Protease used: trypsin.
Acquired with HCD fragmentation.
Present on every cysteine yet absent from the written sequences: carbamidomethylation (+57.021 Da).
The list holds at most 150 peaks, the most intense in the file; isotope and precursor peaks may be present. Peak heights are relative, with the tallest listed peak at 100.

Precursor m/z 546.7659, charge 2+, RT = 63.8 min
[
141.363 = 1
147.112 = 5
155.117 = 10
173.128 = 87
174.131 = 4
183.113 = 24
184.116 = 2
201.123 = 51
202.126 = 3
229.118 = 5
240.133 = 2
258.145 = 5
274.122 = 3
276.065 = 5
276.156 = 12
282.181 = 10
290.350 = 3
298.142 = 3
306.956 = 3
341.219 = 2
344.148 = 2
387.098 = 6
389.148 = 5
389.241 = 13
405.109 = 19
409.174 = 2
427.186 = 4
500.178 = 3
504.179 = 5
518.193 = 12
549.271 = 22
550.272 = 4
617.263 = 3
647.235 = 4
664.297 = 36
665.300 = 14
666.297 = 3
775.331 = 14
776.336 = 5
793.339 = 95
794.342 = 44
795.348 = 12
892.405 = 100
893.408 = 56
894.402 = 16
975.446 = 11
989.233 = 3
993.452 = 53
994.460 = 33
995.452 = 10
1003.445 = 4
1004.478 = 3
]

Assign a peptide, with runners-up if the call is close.
VTVEDCLEK
Confidence: confident
Also possible: none in contention

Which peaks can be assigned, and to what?
147.112 (y1) | 276.156 (y2) | 389.241 (y3) | 549.271 (y4) | 664.297 (y5) | 793.339 (y6) | 892.405 (y7) | 993.452 (y8) | 201.123 (b2) | 258.145 (y2-H2O) | 775.331 (y6-H2O) | 975.446 (y8-H2O) | 183.113 (b2-H2O) | 282.181 (b3-H2O) | 173.128 (a2) | 229.118 (internal VE) | 274.122 (internal CL) | 276.065 (internal DC) | 344.148 (internal VED) | 387.098 (internal EDC-H2O) | 389.148 (internal DCL) | 405.109 (internal EDC) | 518.193 (internal EDCL) | 174.131 (a2 isotope) | 184.116 (b2-H2O isotope) | 202.126 (b2 isotope) | 550.272 (y4 isotope) | 665.300 (y5 isotope) | 776.336 (y6-H2O isotope) | 794.342 (y6 isotope) | 795.348 (y6 2nd isotope) | 893.408 (y7 isotope) | 994.460 (y8 isotope)

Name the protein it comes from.
DNA-directed RNA polymerase subunit omega (rpoZ, Q6MMQ7, Bdellovibrio bacteriovorus), residues 4 to 12.

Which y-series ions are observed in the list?
y1, y2, y3, y4, y5, y6, y7 and y8.

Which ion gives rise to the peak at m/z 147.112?
The signal at m/z 147.112 is annotated y1: the last residue (K), charge 1+.

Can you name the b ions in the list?
b2.